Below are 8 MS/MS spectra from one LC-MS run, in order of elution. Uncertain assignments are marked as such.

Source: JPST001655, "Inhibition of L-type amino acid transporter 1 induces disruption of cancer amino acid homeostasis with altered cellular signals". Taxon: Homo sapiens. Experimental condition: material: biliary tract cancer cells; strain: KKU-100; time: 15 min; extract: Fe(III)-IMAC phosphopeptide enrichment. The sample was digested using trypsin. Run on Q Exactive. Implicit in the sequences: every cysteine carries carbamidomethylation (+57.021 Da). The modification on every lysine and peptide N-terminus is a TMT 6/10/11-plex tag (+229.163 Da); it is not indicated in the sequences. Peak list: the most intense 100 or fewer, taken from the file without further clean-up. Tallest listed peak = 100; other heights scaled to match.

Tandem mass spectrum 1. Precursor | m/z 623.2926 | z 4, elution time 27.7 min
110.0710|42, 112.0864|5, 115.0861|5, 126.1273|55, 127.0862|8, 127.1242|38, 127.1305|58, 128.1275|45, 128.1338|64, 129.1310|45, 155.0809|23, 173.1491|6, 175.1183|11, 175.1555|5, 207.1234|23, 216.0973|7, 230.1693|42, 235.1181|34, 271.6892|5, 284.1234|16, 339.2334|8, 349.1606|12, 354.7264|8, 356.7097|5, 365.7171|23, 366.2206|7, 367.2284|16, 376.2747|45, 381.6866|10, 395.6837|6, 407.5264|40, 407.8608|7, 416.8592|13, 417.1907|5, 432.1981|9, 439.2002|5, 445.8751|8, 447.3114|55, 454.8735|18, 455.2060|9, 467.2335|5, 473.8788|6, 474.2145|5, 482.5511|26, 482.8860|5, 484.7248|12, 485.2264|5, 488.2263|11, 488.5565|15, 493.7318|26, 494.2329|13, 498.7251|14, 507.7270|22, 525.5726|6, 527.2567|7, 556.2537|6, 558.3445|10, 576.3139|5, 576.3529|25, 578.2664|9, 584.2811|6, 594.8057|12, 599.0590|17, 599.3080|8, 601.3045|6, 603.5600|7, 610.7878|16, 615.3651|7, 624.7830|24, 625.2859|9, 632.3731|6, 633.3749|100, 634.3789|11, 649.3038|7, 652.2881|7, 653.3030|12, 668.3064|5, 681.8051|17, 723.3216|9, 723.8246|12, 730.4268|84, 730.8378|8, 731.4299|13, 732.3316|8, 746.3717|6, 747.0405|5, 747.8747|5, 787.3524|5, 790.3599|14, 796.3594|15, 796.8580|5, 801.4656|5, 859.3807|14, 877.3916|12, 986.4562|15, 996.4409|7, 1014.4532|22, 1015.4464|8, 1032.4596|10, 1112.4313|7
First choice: HCGS(ph)HSHPHNTQAPGEAK
Confidence in the match: very likely, 95%
PTMs: phosphorylation on S4
Chemical formula: C95[13C]8H159N32[15N]2O34PS
Calculated monoisotopic mass: 2489.1425 Da
Explained intensity: 67%
Protein match: Hippocampus abundant transcript 1 protein (MFSD14A, Q96MC6)
Protein's organism: Homo sapiens
Observed mass: 2489.141 Da
Ion assignments: 376.2747 -> y1; 447.3114 -> y2; 576.3529 -> y3; 633.3749 -> y4; 730.4268 -> y5; 365.7171 -> y5^2; 801.4656 -> y6; 367.2284 -> b1; 527.2567 -> b2; 584.2811 -> b3; 1112.4313 -> b7; 558.3445 -> y3-H2O; 615.3651 -> y4-H2O; 356.7097 -> y5-H2O^2; 653.3030 -> b4-H3PO4; 790.3599 -> b5-H3PO4; 395.6837 -> b5-H3PO4^2; 877.3916 -> b6-H3PO4; 439.2002 -> b6-H3PO4^2; 1014.4532 -> b7-H3PO4; 507.7270 -> b7-H3PO4^2; 556.2537 -> b8-H3PO4^2; 681.8051 -> b10-H3PO4^2; 732.3316 -> b11-H3PO4^2; 796.3594 -> b12-H3PO4^2; 339.2334 -> a1; 127.0862 -> int. PG-CO; 155.0809 -> int. PG; 207.1234 -> int. HP-CO; 216.0973 -> int. NT; 235.1181 -> int. HP; 284.1234 -> int. PGE; 349.1606 -> int. PHN; 578.2664 -> int. PHNTQ; 649.3038 -> int. PHNTQA; 110.0710 -> immonium H; 230.1693 -> tag ion; 126.1273 -> reporter; 127.1242 -> reporter; 127.1305 -> reporter; 128.1275 -> reporter; 128.1338 -> reporter; 129.1310 -> reporter; 366.2206 -> y5^2 M+1; 634.3789 -> y4 M+1; 731.4299 -> y5 M+1; 796.8580 -> b12-H3PO4^2 M+1

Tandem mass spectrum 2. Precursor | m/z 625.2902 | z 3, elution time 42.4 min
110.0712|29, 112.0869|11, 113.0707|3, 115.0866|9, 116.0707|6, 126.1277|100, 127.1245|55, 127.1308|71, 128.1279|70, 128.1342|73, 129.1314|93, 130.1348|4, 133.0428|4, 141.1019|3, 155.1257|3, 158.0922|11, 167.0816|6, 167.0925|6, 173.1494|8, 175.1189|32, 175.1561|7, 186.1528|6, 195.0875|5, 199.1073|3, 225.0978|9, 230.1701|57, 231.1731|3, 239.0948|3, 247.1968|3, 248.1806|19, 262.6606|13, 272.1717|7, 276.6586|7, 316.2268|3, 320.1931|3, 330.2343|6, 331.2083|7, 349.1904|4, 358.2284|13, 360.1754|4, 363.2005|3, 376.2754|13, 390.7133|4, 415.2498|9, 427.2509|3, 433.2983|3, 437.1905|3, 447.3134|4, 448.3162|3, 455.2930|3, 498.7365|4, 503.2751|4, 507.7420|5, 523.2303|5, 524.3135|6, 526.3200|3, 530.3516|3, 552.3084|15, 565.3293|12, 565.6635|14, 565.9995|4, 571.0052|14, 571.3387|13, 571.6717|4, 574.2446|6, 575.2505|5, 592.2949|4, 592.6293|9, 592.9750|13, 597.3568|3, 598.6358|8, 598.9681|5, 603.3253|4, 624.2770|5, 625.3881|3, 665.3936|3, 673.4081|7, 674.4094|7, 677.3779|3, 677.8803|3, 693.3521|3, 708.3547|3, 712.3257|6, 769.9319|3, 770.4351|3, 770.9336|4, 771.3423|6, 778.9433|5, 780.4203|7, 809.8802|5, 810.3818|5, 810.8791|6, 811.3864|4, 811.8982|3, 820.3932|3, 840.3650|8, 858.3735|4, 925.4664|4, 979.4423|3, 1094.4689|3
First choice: QGHLDRS(ph)FTCSTR
Confidence in the match: very likely, 95%
PTMs: phosphorylation on S7
Chemical formula: C71[13C]4H122N24[15N]O27PS
Calculated monoisotopic mass: 1872.8505 Da
Explained intensity: 65%
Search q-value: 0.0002
Protein match: Sentrin-specific protease 1 (SENP1, Q9P0U3)
Protein's organism: Homo sapiens
Observed mass: 1872.849 Da
Ion assignments: 175.1189 -> y1; 363.2005 -> y3; 523.2303 -> y4; 771.3423 -> y6; 358.2284 -> b1; 415.2498 -> b2; 552.3084 -> b3; 276.6586 -> b3^2; 665.3936 -> b4; 780.4203 -> b5; 390.7133 -> b5^2; 158.0922 -> y1-NH3; 840.3650 -> y7-H3PO4; 498.7365 -> y8-H3PO4^2; 503.2751 -> b7-H3PO4^2; 330.2343 -> a1; 524.3135 -> a3; 592.6293 -> prec-H3PO4^3; 110.0712 -> immonium H; 112.0869 -> immonium R-NH3; 133.0428 -> immonium C(cam); 230.1701 -> tag ion; 126.1277 -> reporter; 127.1245 -> reporter; 127.1308 -> reporter; 128.1279 -> reporter; 128.1342 -> reporter; 129.1314 -> reporter; 130.1348 -> reporter; 231.1731 -> tag ion M+1

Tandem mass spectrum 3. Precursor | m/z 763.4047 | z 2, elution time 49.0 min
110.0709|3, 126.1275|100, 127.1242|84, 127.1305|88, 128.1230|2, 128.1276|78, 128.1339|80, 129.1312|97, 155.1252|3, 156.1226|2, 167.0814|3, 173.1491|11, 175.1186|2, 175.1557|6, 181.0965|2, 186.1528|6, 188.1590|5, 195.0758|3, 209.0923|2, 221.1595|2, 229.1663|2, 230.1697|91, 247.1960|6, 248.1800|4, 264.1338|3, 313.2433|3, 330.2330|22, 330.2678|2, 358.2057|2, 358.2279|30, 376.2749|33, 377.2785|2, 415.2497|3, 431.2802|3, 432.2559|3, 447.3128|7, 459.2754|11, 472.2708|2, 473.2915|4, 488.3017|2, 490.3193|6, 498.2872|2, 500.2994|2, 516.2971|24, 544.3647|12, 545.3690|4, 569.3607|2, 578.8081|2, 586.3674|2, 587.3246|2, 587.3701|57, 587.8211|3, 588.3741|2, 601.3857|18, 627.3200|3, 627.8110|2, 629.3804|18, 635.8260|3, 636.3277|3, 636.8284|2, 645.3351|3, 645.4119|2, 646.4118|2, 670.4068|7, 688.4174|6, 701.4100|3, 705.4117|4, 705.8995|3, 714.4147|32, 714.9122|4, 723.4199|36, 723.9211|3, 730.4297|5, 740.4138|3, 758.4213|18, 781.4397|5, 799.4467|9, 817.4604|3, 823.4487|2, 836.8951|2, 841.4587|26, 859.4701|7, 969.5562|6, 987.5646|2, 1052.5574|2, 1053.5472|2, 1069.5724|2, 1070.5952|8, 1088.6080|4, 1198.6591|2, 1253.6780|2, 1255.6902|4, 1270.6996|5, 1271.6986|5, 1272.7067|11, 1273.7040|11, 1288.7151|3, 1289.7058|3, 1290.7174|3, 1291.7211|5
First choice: QTGIET(ph)PNK
Confidence in the match: near certain, 99%
PTMs: phosphorylation on T6
Chemical formula: C57[13C]8H111N14[15N]2O23P
Calculated monoisotopic mass: 1524.7955 Da
Explained intensity: 78%
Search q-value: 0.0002
Protein match: Nuclear pore complex protein Nup153 (NUP153, P49790)
Protein's organism: Homo sapiens
Observed mass: 1524.795 Da
Ion assignments: 376.2749 -> y1; 490.3193 -> y2; 587.3701 -> y3; 358.2279 -> b1; 459.2754 -> b2; 516.2971 -> b3; 629.3804 -> b4; 758.4213 -> b5; 473.2915 -> y2-NH3; 569.3607 -> y3-H2O; 670.4068 -> y4-H3PO4; 799.4467 -> y5-H3PO4; 969.5562 -> y7-H3PO4; 1070.5952 -> y8-H3PO4; 498.2872 -> b3-H2O; 740.4138 -> b5-H2O; 841.4587 -> b6-H3PO4; 1052.5574 -> b8-H3PO4; 330.2330 -> a1; 431.2802 -> a2; 488.3017 -> a3; 601.3857 -> a4; 730.4297 -> a5; 714.4147 -> prec-H3PO4^2; 230.1697 -> tag ion; 126.1275 -> reporter; 127.1242 -> reporter; 127.1305 -> reporter; 128.1230 -> reporter; 128.1276 -> reporter; 128.1339 -> reporter; 129.1312 -> reporter; 377.2785 -> y1 M+1; 588.3741 -> y3 M+1; 714.9122 -> prec-H3PO4^2 M+1

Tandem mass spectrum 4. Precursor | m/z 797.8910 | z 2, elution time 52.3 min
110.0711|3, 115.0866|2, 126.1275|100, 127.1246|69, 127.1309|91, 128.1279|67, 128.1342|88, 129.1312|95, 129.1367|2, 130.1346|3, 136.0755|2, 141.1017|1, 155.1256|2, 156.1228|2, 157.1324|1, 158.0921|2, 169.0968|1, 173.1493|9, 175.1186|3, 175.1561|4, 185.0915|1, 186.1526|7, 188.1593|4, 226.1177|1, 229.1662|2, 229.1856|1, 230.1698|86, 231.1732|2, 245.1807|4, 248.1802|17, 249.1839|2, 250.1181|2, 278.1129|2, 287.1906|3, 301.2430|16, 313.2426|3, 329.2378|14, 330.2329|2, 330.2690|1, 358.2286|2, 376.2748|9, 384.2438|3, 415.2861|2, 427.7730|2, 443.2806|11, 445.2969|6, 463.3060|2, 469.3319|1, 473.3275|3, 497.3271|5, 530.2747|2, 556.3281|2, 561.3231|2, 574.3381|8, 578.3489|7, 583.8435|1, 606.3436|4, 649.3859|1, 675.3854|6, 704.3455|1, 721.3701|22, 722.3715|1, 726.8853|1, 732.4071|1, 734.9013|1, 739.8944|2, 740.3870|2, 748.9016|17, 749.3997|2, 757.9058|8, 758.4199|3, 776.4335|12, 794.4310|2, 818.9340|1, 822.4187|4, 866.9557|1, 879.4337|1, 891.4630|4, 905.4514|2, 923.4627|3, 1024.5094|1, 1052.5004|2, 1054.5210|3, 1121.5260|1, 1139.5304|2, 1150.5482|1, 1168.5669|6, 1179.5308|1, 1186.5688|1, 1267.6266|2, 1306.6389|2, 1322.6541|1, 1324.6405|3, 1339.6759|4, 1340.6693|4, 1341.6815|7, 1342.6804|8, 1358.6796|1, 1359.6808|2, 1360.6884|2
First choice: VNYDTTES(ph)K
Confidence in the match: likely, 65%
Also possible: VNYDTT(ph)ESK [long shot, 35%]
The site of the modification is ambiguous.
Protein match: U1 small nuclear ribonucleoprotein 70 kDa (SNRNP70, P08621)
Protein's organism: Homo sapiens
Observed mass: 1593.767 Da
Ion assignments (best match): 376.2748 -> y1; 329.2378 -> b1; 443.2806 -> b2; 606.3436 -> b3; 721.3701 -> b4; 822.4187 -> b5; 923.4627 -> b6; 1052.5004 -> b7; 445.2969 -> y2-H3PO4; 574.3381 -> y3-H3PO4; 675.3854 -> y4-H3PO4; 776.4335 -> y5-H3PO4; 891.4630 -> y6-H3PO4; 1054.5210 -> y7-H3PO4; 1168.5669 -> y8-H3PO4; 704.3455 -> b4-NH3; 905.4514 -> b6-H2O; 1121.5260 -> b8-H3PO4; 301.2430 -> a1; 415.2861 -> a2; 578.3489 -> a3; 1024.5094 -> a7; 748.9016 -> prec-H3PO4^2; 136.0755 -> immonium Y; 230.1698 -> tag ion; 126.1275 -> reporter; 127.1246 -> reporter; 127.1309 -> reporter; 128.1279 -> reporter; 128.1342 -> reporter; 129.1312 -> reporter; 129.1367 -> reporter; 130.1346 -> reporter; 231.1732 -> tag ion M+1; 722.3715 -> b4 M+1; 749.3997 -> prec-H3PO4^2 M+1

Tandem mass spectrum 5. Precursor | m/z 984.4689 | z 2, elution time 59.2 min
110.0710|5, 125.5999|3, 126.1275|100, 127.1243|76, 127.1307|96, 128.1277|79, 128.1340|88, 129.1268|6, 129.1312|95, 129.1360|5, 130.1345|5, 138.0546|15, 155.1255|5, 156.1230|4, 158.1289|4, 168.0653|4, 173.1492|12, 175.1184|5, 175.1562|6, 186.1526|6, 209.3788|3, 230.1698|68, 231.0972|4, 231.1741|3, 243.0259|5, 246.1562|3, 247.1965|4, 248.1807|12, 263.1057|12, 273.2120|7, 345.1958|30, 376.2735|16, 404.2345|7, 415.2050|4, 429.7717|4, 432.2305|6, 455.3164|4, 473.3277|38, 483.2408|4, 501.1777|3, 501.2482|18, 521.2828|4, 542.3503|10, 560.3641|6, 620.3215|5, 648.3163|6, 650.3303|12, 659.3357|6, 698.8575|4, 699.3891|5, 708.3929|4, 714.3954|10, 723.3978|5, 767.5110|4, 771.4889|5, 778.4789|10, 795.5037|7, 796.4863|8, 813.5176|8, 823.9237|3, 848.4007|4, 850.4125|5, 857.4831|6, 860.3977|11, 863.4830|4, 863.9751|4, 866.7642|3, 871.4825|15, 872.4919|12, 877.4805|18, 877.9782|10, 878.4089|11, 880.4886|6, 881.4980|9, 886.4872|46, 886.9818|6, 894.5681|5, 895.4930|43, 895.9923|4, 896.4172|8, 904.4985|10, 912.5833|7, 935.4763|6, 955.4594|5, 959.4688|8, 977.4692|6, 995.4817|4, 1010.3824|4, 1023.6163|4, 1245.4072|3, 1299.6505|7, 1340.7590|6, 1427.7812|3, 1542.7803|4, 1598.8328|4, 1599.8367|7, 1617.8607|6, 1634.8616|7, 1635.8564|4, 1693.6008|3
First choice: DSS(ph)FTEVPRS(ph)PK
Confidence in the match: likely, 65%
Also possible: DSSFT(ph)EVPRS(ph)PK [long shot, 20%]; DSS(ph)FT(ph)EVPRSPK [long shot, 10%]
The site of the modification is ambiguous.
Protein match: Supervillin (SVIL, O95425)
Protein's organism: Homo sapiens
Observed mass: 1966.923 Da
Ion assignments (best match): 376.2735 -> y1; 473.3277 -> y2; 345.1958 -> b1; 432.2305 -> b2; 455.3164 -> y2-H2O; 542.3503 -> y3-H3PO4; 795.5037 -> y5-H3PO4; 894.5681 -> y6-H3PO4; 1023.6163 -> y7-H3PO4; 501.2482 -> b3-H3PO4; 648.3163 -> b4-H3PO4; 878.4089 -> b6-H3PO4; 977.4692 -> b7-H3PO4; 404.2345 -> a2; 935.4763 -> prec-H3PO4^2; 230.1698 -> tag ion; 126.1275 -> reporter; 127.1243 -> reporter; 127.1307 -> reporter; 128.1277 -> reporter; 128.1340 -> reporter; 129.1268 -> reporter; 129.1312 -> reporter; 129.1360 -> reporter; 130.1345 -> reporter; 231.1741 -> tag ion M+1

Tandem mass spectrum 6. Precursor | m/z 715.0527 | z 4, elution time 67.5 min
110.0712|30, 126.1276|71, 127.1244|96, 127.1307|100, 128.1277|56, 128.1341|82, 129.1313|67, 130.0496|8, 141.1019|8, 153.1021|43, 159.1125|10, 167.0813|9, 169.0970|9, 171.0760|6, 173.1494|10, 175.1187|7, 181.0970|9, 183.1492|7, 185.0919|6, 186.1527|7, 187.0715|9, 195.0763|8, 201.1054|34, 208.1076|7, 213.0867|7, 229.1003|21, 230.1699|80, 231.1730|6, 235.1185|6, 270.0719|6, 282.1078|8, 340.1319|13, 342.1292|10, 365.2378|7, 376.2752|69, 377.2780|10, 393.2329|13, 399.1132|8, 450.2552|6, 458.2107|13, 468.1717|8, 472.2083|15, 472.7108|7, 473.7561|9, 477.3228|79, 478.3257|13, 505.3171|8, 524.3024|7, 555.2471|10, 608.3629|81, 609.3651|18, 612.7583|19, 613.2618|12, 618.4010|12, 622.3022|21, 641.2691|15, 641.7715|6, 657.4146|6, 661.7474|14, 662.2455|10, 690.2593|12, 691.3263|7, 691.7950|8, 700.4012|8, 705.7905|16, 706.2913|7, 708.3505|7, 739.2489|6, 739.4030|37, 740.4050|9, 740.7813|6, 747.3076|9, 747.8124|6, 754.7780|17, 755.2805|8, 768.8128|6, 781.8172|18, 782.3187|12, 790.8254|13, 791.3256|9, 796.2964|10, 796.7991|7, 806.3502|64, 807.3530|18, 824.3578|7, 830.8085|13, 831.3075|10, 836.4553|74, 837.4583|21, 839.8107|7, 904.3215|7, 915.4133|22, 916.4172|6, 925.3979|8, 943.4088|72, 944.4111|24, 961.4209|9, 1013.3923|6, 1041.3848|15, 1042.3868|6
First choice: YGGDS(ph)DHPS(ph)DGETSVQPMMTK
Confidence in the match: near certain, 99%
PTMs: phosphorylation on S5 and phosphorylation on S9
Chemical formula: C107[13C]8H181N27[15N]2O47P2S2
Calculated monoisotopic mass: 2856.1790 Da
Explained intensity: 72%
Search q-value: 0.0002
Protein match: Microprocessor complex subunit DGCR8 (DGCR8, Q8WYQ5)
Protein's organism: Homo sapiens
Observed mass: 2856.182 Da
Ion assignments: 376.2752 -> y1; 477.3228 -> y2; 608.3629 -> y3; 739.4030 -> y4; 836.4553 -> y5; 393.2329 -> b1; 450.2552 -> b2; 622.3022 -> b4; 904.3215 -> b6; 1041.3848 -> b7; 739.2489 -> b11^2; 473.7561 -> y6-H2O^2; 691.3263 -> b5-H3PO4; 806.3502 -> b6-H3PO4; 943.4088 -> b7-H3PO4; 472.2083 -> b7-H3PO4^2; 661.7474 -> b10-H3PO4^2; 690.2593 -> b11-H3PO4^2; 754.7780 -> b12-H3PO4^2; 365.2378 -> a1; 1013.3923 -> a7; 187.0715 -> int. GE; 201.1054 -> int. PM-CO; 229.1003 -> int. PM; 235.1185 -> int. HP; 110.0712 -> immonium H; 230.1699 -> tag ion; 126.1276 -> reporter; 127.1244 -> reporter; 127.1307 -> reporter; 128.1277 -> reporter; 128.1341 -> reporter; 129.1313 -> reporter; 231.1730 -> tag ion M+1; 377.2780 -> y1 M+1; 472.7108 -> b7-H3PO4^2 M+1; 478.3257 -> y2 M+1; 609.3651 -> y3 M+1; 662.2455 -> b10-H3PO4^2 M+1; 740.4050 -> y4 M+1; 755.2805 -> b12-H3PO4^2 M+1; 807.3530 -> b6-H3PO4 M+1; 837.4583 -> y5 M+1; 944.4111 -> b7-H3PO4 M+1; 1042.3868 -> b7 M+1

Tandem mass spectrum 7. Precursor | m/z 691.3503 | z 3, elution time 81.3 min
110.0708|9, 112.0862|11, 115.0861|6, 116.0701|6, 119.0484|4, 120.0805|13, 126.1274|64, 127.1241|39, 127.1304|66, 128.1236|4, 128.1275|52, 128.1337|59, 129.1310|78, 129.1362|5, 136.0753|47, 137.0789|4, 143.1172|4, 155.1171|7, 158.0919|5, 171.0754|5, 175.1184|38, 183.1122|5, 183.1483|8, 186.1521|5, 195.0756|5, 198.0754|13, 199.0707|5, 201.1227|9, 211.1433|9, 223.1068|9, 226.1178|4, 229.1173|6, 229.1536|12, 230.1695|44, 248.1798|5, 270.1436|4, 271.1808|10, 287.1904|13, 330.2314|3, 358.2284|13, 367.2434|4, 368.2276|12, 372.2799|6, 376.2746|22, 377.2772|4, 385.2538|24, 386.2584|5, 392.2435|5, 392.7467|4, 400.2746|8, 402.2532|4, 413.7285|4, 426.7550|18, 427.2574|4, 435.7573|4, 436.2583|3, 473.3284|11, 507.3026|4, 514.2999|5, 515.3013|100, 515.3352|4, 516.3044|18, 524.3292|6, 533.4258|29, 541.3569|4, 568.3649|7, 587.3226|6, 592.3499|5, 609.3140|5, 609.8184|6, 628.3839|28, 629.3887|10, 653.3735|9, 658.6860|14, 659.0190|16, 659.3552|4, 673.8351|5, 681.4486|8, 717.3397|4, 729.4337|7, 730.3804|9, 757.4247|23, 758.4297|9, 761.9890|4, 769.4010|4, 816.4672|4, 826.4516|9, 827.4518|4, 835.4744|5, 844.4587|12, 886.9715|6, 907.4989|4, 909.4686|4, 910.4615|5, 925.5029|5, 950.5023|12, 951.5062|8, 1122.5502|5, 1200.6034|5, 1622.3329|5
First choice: GLDIESYDS(ph)LERPLR
Confidence in the match: near certain, 99%
PTMs: phosphorylation on S9
Chemical formula: C84[13C]4H144N22[15N]O32P
Calculated monoisotopic mass: 2071.0190 Da
Explained intensity: 75%
Protein match: Inactive tyrosine-protein kinase PEAK1 (PEAK1, Q9H792)
Protein's organism: Homo sapiens
Observed mass: 2071.029 Da
Ion assignments: 175.1184 -> y1; 385.2538 -> y3; 541.3569 -> y4; 271.1808 -> y4^2; 392.2435 -> y6^2; 287.1904 -> b1; 400.2746 -> b2; 515.3013 -> b3; 628.3839 -> b4; 757.4247 -> b5; 844.4587 -> b6; 1122.5502 -> b8; 158.0919 -> y1-NH3; 367.2434 -> y3-H2O; 368.2276 -> y3-NH3; 524.3292 -> y4-NH3; 653.3735 -> y5-NH3; 426.7550 -> y7-H3PO4^2; 609.3140 -> y10-H3PO4^2; 673.8351 -> y11-H3PO4^2; 730.3804 -> y12-H3PO4^2; 826.4516 -> b6-H2O; 372.2799 -> a2; 729.4337 -> a5; 816.4672 -> a6; 658.6860 -> prec-H3PO4^3; 183.1483 -> int. PL-CO; 201.1227 -> int. LD-CO; 211.1433 -> int. PL; 229.1173 -> int. LD; 112.0862 -> immonium R-NH3; 136.0753 -> immonium Y; 230.1695 -> tag ion; 126.1274 -> reporter; 127.1241 -> reporter; 127.1304 -> reporter; 128.1236 -> reporter; 128.1275 -> reporter; 128.1337 -> reporter; 129.1310 -> reporter; 129.1362 -> reporter; 137.0789 -> immonium Y M+1; 386.2584 -> y3 M+1; 392.7467 -> y6^2 M+1; 427.2574 -> y7-H3PO4^2 M+1; 516.3044 -> b3 M+1; 609.8184 -> y10-H3PO4^2 M+1; 629.3887 -> b4 M+1; 659.0190 -> prec-H3PO4^3 M+1; 659.3552 -> prec-H3PO4^3 M+2; 758.4297 -> b5 M+1; 827.4518 -> b6-H2O M+1

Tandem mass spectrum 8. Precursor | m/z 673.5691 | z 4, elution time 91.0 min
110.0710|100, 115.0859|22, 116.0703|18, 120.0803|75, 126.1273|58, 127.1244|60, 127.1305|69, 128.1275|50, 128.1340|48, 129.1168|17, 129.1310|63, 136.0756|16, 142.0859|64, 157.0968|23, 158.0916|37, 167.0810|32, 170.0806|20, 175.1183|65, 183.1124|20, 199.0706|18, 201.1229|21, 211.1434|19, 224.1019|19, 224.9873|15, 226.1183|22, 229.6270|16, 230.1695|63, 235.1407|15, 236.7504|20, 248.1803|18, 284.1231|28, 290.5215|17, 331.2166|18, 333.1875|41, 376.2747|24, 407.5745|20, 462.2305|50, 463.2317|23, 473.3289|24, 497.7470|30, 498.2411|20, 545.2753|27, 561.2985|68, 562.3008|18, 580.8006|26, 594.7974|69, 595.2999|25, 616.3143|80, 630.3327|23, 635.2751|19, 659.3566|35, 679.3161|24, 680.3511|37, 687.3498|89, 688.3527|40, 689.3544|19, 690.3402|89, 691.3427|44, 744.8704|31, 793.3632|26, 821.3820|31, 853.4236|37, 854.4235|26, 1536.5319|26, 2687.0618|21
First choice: EEGAAPS(ph)PTHVAELATMEVESAR
Confidence in the match: very likely, 85%
Also possible: EEGAAPSPT(ph)HVAELATMEVESAR [long shot, 10%]
The site of the modification is ambiguous.
PTMs: phosphorylation on S7
Chemical formula: C107[13C]4H181N29[15N]O43PS
Calculated monoisotopic mass: 2690.2462 Da
Explained intensity: 63%
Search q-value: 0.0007
Protein match: Sorting nexin-15 (SNX15, Q9NRS6)
Protein's organism: Homo sapiens
Observed mass: 2690.247 Da
Ion assignments (best match): 175.1183 -> y1; 333.1875 -> y3; 462.2305 -> y4; 561.2985 -> y5; 690.3402 -> y6; 821.3820 -> y7; 545.2753 -> b3; 616.3143 -> b4; 687.3498 -> b5; 793.3632 -> b13^2; 158.0916 -> y1-NH3; 853.4236 -> b7-H3PO4; 594.7974 -> b10-H3PO4^2; 331.2166 -> a1; 659.3566 -> a5; 110.0710 -> immonium H; 230.1695 -> tag ion; 126.1273 -> reporter; 127.1244 -> reporter; 127.1305 -> reporter; 128.1275 -> reporter; 128.1340 -> reporter; 129.1310 -> reporter; 463.2317 -> y4 M+1; 562.3008 -> y5 M+1; 595.2999 -> b10-H3PO4^2 M+1; 688.3527 -> b5 M+1; 689.3544 -> b5 M+2; 691.3427 -> y6 M+1; 854.4235 -> b7-H3PO4 M+1